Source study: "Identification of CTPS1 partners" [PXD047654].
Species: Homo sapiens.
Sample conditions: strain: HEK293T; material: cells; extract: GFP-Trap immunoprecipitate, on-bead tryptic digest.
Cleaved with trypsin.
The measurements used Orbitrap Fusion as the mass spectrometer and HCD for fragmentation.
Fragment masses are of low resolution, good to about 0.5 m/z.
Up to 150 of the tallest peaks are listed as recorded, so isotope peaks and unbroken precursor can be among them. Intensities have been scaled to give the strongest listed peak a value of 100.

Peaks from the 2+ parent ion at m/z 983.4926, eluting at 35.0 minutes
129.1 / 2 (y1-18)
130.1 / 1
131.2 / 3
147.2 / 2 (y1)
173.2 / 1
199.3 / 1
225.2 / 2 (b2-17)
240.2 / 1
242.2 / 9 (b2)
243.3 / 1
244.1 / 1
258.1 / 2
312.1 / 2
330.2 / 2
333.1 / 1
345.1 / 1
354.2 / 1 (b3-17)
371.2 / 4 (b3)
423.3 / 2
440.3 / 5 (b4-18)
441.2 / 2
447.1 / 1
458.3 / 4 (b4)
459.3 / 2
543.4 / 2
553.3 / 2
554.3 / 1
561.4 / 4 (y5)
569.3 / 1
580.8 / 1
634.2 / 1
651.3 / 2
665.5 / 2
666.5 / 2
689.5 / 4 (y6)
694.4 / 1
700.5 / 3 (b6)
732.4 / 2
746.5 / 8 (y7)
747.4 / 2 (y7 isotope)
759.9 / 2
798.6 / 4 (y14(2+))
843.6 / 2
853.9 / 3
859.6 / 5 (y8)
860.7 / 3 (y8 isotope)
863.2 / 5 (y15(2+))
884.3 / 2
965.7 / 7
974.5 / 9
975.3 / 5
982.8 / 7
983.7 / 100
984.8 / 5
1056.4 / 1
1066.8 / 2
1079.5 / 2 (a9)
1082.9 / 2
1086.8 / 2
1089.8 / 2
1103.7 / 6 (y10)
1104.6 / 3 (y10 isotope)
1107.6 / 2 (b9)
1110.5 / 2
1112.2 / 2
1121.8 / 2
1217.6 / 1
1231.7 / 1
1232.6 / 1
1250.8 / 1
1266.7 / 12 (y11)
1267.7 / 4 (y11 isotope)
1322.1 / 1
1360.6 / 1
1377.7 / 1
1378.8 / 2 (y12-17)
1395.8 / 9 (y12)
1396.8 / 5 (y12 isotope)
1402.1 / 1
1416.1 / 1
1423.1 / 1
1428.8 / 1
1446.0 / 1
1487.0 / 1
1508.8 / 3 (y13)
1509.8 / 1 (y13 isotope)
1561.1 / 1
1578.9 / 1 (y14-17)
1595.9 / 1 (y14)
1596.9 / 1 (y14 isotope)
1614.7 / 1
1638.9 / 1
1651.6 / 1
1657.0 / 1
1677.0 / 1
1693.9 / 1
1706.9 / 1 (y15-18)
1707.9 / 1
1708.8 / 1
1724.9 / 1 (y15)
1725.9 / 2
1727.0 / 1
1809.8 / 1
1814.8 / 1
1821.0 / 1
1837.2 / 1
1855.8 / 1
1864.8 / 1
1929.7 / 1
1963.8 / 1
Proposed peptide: LQESIEYEDLGKNNSVK
Confidence: confident, 99%
Calculated mass: 1964.9691 Da
Error: +0.8 ppm
Intensity explained: 36%
Backbone bonds with an ion: 11 of 16
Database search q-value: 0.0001
Source protein: General transcription factor IIH subunit 1 (GTF2H1, P32780)
Order not shown by the fragments: L1-Q2, E8-D9, N13-V16